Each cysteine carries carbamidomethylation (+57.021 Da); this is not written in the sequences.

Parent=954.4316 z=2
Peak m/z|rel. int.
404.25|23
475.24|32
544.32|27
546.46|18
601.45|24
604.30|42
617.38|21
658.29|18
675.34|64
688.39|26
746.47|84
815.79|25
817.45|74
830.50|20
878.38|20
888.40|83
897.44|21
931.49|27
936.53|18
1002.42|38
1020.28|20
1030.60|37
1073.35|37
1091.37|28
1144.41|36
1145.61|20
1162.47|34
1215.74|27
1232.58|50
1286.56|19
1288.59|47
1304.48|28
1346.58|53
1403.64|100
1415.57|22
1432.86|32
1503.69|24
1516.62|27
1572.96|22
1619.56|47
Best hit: (+27.99)-GSYGGLGGGSDAAAAAAAADGGR
Probability correct: 75%
Alternatives: GS(+27.99)YGGLGGGSDAAAAAAAADGGR, 15%; anything else, 10%
Protein: Major ampullate spidroin 3B variant 2 (MaSp3B2, A0A8X7BMF5)
Position in protein: 509-531
Marked peaks for the leading candidate: 1288.59 [y16]; 1619.56 [b20]; 475.24 [y5]; 544.32 [y13++]; 688.39 [y8]; 404.25 [y4]; 1415.57 [b18-H2O]; 1572.96 [y20]; 617.38 [y7]; 830.50 [y10]; 546.46 [y6]; 936.53 [b11]

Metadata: Taxon: Trichonephila clavipes. Sample details: material: dragline silk. Protein digestion was performed with trypsin. Spectrometer: LTQ Orbitrap. MS2 resolution: low (0.5 m/z tolerance).